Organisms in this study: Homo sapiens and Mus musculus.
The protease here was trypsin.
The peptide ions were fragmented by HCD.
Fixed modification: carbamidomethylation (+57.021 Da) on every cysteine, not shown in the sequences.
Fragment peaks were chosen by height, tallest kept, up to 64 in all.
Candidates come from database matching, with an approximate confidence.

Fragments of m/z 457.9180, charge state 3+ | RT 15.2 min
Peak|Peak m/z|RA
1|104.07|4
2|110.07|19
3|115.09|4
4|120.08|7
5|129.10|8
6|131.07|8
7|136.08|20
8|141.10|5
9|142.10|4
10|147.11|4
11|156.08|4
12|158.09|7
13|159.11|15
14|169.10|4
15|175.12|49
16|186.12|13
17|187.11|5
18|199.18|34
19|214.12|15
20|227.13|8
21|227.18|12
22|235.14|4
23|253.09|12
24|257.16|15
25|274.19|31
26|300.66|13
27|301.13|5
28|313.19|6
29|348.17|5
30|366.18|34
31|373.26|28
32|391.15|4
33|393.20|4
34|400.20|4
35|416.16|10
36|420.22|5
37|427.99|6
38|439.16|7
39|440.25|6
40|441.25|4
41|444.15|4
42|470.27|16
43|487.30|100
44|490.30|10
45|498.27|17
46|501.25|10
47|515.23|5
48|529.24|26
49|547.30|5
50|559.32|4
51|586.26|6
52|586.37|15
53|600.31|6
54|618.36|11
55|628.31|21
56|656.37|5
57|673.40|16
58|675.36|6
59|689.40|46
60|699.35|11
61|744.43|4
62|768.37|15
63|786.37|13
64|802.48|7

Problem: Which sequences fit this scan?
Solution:
1. IDHYVASVNVVR, probability 0.99

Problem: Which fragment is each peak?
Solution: imm(H) = 110.07, imm(Y) = 136.08, y1-NH3 = 158.09, internal SV-CO = 159.11, internal SV-H2O = 169.10, y1 = 175.12, internal VN-CO = 186.12, internal SV = 187.11, internal VN = 214.12, internal DH = 253.09, y2-NH3 = 257.16, y2 = 274.19, internal HY = 301.13, internal VNV = 313.19, b3-H2O = 348.17, b3 = 366.18, y3 = 373.26, internal HYV = 400.20, internal DHY = 416.16, y11^3 = 420.22, y4-NH3 = 470.27, y4 = 487.30, a4 = 501.25, internal DHYV = 515.23, b4 = 529.24, y5 = 586.37, a5 = 600.31, b5 = 628.31, y6-NH3 = 656.37, y6 = 673.40, b6 = 699.35, y7 = 744.43, b7-H2O = 768.37, b7 = 786.37